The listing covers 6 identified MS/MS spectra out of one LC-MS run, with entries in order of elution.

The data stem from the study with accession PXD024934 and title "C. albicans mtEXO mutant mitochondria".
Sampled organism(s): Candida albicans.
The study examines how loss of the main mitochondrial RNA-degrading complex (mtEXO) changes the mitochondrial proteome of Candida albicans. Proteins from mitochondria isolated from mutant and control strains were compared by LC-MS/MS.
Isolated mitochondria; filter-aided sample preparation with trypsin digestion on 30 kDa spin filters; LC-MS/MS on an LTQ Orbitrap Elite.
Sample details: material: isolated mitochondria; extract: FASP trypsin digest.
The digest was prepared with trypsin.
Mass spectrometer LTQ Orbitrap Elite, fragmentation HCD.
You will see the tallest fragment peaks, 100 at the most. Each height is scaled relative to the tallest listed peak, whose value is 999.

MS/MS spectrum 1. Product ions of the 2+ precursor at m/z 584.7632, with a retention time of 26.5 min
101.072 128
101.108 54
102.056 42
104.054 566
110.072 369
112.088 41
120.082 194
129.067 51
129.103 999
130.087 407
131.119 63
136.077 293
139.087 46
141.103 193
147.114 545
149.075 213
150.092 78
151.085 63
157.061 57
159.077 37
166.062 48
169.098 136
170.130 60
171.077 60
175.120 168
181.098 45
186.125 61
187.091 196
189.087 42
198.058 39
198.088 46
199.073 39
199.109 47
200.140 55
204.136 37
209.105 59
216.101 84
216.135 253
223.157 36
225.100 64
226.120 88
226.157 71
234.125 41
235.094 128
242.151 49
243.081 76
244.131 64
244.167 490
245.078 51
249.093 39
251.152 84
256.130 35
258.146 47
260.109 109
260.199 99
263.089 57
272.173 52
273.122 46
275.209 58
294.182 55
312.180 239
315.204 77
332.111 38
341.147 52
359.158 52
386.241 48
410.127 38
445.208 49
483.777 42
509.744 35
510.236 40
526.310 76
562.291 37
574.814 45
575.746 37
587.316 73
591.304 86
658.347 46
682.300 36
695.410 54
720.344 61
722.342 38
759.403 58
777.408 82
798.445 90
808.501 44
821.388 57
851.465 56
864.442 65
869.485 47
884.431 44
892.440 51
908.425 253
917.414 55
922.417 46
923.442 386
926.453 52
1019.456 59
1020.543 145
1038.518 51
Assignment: MQSTESDELK picked at isotope +1 (fairly confident, 90%)
Molecular formula: C46H78N12O21S | Explained intensity: 35% | Backbone bonds with an ion: 6 of 9 | Taxon: Candida albicans
Assignments:
y1: 147.114
y2: 260.199
y5: 591.304
y6: 720.344
y7: 821.388
y8: 908.425
b2: 260.109
y1-H2O: 129.103
y1-NH3: 130.087
y9-NH3: 1019.456
y9-H2O²⁺: 509.744
y9-NH3²⁺: 510.236
b2-NH3: 243.081
parent-NH3²⁺: 575.746
ESD internal: 332.111
Q immonium: 101.072
K immonium: 101.108
E immonium: 102.056
M immonium: 104.054

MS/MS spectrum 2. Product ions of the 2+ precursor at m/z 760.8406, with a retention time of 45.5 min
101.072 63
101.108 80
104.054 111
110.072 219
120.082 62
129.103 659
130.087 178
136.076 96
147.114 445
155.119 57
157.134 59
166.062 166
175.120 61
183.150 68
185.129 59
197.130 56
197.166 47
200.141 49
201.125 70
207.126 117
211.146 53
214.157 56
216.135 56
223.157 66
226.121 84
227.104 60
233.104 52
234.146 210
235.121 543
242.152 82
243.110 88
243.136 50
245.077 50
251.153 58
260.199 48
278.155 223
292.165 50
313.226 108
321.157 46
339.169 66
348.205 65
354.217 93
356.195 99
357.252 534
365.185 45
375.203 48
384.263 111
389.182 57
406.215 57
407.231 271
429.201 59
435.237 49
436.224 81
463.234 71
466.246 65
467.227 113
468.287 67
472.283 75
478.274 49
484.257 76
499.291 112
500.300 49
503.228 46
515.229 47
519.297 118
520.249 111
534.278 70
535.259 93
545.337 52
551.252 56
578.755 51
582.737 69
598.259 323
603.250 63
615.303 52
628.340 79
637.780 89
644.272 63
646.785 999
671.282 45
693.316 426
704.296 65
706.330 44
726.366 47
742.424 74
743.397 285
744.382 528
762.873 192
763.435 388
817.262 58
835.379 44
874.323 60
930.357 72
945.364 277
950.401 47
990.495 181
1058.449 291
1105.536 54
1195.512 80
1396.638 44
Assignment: IDPHLADDEQMSK, carrying a sodium ion in place of a proton (+21.982 Da) at an undetermined site (fairly confident, 90%)
Taxon: Candida albicans
Assignments:
y1: 147.114
y2: 234.146
y3: 365.185
y5: 644.272
y7: 874.323
y8: 945.364
y9: 1058.449
y10: 1195.512
y10²⁺: 598.259
y11²⁺: 646.785
y12²⁺: 704.296
b4: 463.234
b10²⁺: 578.755
y1-H2O: 129.103
y1-NH3: 130.087
y2-H2O: 216.135
y11-H2O²⁺: 637.780
a2: 201.125
a4: 435.237
PHL internal: 348.205
Q immonium: 101.072
K immonium: 101.108
M immonium: 104.054
H immonium: 110.072

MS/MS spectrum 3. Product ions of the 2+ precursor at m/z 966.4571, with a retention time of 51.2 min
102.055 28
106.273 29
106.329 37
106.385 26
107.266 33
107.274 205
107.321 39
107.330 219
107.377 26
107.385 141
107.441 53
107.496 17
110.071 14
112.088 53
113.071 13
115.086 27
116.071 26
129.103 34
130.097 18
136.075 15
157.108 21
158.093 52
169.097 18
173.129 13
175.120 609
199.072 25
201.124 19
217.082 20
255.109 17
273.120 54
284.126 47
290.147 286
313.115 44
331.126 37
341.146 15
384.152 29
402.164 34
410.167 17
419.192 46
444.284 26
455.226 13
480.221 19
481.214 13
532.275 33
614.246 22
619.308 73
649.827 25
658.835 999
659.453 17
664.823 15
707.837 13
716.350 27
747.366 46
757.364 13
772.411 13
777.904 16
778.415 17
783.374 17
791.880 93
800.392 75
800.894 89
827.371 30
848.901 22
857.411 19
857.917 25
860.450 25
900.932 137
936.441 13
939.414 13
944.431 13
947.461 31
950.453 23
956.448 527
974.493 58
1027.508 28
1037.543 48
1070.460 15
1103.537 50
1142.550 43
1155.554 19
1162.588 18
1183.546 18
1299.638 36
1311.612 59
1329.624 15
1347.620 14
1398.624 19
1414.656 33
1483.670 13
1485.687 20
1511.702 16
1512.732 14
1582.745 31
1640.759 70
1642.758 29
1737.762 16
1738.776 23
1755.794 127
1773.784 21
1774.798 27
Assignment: ESNPADGRENLQSIEDR picked at isotope +2 (confident, 99%)
Molecular formula: C76H124N26O33 | Explained intensity: 73% | Backbone bonds with an ion: 14 of 16 | Taxon: Candida albicans
Assignments:
y1: 175.120
y2: 290.147
y3: 419.192
y4: 532.275
y5: 619.308
y6: 747.366
y7: 860.450
y8: 974.493
y9: 1103.537
y11²⁺: 658.835
y12²⁺: 716.350
y14²⁺: 800.392
y15²⁺: 857.411
y16²⁺: 900.932
b2: 217.082
b3: 331.126
b6: 614.246
b8: 827.371
b10: 1070.460
b11: 1183.546
b12: 1311.612
b13: 1398.624
b14: 1511.702
b15: 1640.759
b16: 1755.794
y1-H2O: 157.108
y1-NH3: 158.093
y2-NH3: 273.120
y3-NH3: 402.164
y11-NH3: 1299.638
y11-H2O²⁺: 649.827
y12-NH3: 1414.656
y12-NH3²⁺: 707.837
y13-NH3: 1485.687
y14-NH3: 1582.745
y14-NH3²⁺: 791.880
y15-NH3²⁺: 848.901
b2-H2O: 199.072
b3-H2O: 313.115
b4-H2O: 410.167
b5-H2O: 481.214
b16-H2O: 1737.762
b16-NH3: 1738.776
a1: 102.055
parent-H2O²⁺: 956.448
PA internal: 169.097
SI-CO internal: 173.129
SI internal: 201.124
PAD internal: 284.126
PADG internal: 341.146
R-NH3 immonium: 112.088
y14²⁺ M+1: 800.894
y15²⁺ M+1: 857.917

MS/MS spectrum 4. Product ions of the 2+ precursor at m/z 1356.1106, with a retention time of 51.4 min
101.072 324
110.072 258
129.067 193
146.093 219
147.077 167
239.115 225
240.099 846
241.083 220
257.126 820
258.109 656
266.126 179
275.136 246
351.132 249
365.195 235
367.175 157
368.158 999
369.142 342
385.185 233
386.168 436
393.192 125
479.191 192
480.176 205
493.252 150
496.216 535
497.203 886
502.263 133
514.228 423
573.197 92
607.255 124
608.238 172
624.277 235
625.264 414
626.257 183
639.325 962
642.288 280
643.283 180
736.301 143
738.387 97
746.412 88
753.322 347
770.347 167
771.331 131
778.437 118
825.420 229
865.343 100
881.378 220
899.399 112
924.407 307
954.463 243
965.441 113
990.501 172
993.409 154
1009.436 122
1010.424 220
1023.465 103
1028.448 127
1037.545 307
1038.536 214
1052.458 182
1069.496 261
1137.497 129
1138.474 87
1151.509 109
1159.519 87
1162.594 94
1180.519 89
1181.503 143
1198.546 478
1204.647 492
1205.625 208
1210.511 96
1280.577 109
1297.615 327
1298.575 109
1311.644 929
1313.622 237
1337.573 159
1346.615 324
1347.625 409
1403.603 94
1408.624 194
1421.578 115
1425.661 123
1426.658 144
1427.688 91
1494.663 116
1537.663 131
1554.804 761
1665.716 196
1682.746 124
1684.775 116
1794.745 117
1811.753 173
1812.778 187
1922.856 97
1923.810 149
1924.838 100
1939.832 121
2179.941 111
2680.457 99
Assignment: QQQEQQQEQEQVEDESVHQVQQ picked at isotope +2 (fairly confident, 95%)
Molecular formula: C108H169N35O47 | Explained intensity: 61% | Backbone bonds with an ion: 17 of 21 | Taxon: Candida albicans
Assignments:
y1: 147.077
y2: 275.136
y4: 502.263
y5: 639.325
y6: 738.387
y7: 825.420
y8: 954.463
y9: 1069.496
y10: 1198.546
y11: 1297.615
y12: 1425.661
y14: 1682.746
b2: 257.126
b3: 385.185
b4: 514.228
b5: 642.288
b6: 770.347
y1-H2O: 129.067
y2-NH3: 258.109
y9-NH3: 1052.458
y10-H2O: 1180.519
y10-NH3: 1181.503
y11-NH3: 1280.577
y12-NH3: 1408.624
y13-NH3: 1537.663
y14-NH3: 1665.716
y16-NH3: 1922.856
b2-H2O: 239.115
b2-NH3: 240.099
b3-H2O: 367.175
b3-NH3: 368.158
b4-H2O: 496.216
b4-NH3: 497.203
b5-H2O: 624.277
b5-NH3: 625.264
b6-NH3: 753.322
b7-NH3: 881.378
b8-H2O: 1009.436
b8-NH3: 1010.424
b9-H2O: 1137.497
b9-NH3: 1138.474
b12-NH3: 1494.663
b19-H2O²⁺: 1159.519
a1: 101.072
parent-NH3²⁺: 1346.615
HQ internal: 266.126
VHQ internal: 365.195
QQE internal: 386.168
HQVQ internal: 493.252
H immonium: 110.072
y12 M+1: 1426.658

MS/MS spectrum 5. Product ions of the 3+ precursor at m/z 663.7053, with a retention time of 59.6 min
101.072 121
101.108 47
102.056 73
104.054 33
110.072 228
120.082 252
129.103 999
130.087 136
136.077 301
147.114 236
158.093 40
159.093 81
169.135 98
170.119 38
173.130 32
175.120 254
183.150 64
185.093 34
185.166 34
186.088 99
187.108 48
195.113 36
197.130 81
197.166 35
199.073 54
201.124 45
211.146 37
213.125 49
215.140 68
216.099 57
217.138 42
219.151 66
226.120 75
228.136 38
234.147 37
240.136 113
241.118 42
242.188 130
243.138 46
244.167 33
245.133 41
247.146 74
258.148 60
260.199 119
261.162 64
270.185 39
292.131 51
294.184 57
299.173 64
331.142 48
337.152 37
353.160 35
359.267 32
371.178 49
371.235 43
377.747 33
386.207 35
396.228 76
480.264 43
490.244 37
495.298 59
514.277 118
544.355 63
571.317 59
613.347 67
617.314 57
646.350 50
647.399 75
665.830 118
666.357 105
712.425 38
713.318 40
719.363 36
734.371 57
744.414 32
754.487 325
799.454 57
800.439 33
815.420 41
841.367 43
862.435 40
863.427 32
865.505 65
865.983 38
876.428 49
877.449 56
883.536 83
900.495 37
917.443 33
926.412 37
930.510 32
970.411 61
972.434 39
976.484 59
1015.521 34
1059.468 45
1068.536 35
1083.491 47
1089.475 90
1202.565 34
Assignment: KEIEAYQNKEPLGQVLK picked at isotope +2 (confident, 99%)
Molecular formula: C89H147N23O28 | Explained intensity: 48% | Backbone bonds with an ion: 15 of 16 | Taxon: Candida albicans
Assignments:
y1: 147.114
y2: 260.199
y3: 359.267
y4²⁺: 244.167
y5: 544.355
y7: 754.487
y7²⁺: 377.747
y8: 883.536
y13²⁺: 744.414
b2: 258.148
b3: 371.235
b5: 571.317
b6: 734.371
b7: 862.435
b8: 976.484
b10²⁺: 617.314
b11²⁺: 665.830
y1-H2O: 129.103
y1-NH3: 130.087
y2-H2O: 242.188
y8-H2O: 865.505
y14-NH3²⁺: 800.439
b2-H2O: 240.136
b2-NH3: 241.118
a1: 101.108
LGQ internal: 299.173
PLGQ internal: 396.228
PLGQV internal: 495.298
Q immonium: 101.072
E immonium: 102.056
Y immonium: 136.077

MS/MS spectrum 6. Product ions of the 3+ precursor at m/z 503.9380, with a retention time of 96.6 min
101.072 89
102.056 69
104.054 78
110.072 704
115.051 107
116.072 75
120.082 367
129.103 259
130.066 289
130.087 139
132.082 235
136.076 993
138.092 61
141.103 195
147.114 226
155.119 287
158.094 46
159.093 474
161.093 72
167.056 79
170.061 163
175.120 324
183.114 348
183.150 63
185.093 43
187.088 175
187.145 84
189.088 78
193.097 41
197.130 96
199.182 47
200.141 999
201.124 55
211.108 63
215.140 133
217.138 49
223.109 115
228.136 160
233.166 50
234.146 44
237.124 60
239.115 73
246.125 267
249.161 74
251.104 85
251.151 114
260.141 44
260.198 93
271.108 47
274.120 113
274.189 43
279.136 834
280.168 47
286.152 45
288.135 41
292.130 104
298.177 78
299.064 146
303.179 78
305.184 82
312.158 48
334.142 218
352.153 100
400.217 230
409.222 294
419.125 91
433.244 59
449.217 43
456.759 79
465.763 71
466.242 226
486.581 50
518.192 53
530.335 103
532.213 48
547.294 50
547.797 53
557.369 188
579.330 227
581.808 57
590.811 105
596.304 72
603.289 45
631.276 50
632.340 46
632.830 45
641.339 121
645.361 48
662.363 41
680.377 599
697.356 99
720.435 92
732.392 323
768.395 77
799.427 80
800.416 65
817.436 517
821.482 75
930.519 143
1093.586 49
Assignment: NLTSYLHTLYQR picked at isotope +1 (confident, 99%)
Molecular formula: C68H105N19O20 | Explained intensity: 51% | Backbone bonds with an ion: 10 of 11 | Taxon: Candida albicans
Assignments:
y1: 175.120
y2: 303.179
y3: 466.242
y4: 579.330
y5: 680.377
y6: 817.436
y6²⁺: 409.222
y7: 930.519
y7²⁺: 465.763
y8: 1093.586
y8²⁺: 547.294
y9²⁺: 590.811
y10²⁺: 641.339
b2: 228.136
y1-NH3: 158.094
y2-NH3: 286.152
y3-NH3: 449.217
y5-H2O: 662.363
y6-H2O: 799.427
y6-NH3: 800.416
y6-H2O²⁺: 400.217
y7-H2O²⁺: 456.759
y9-H2O²⁺: 581.808
b2-NH3: 211.108
b3-NH3: 312.158
a2: 200.141
TS-CO internal: 161.093
LT-CO internal: 187.145
TS internal: 189.088
LT-H2O internal: 197.130
LT internal: 215.140
SY-CO internal: 223.109
HT internal: 239.115
SY internal: 251.104
LH internal: 251.151
YQ internal: 292.130
TSY-H2O internal: 334.142
TSY internal: 352.153
Q immonium: 101.072
H immonium: 110.072
Y immonium: 136.076
y8²⁺ M+1: 547.797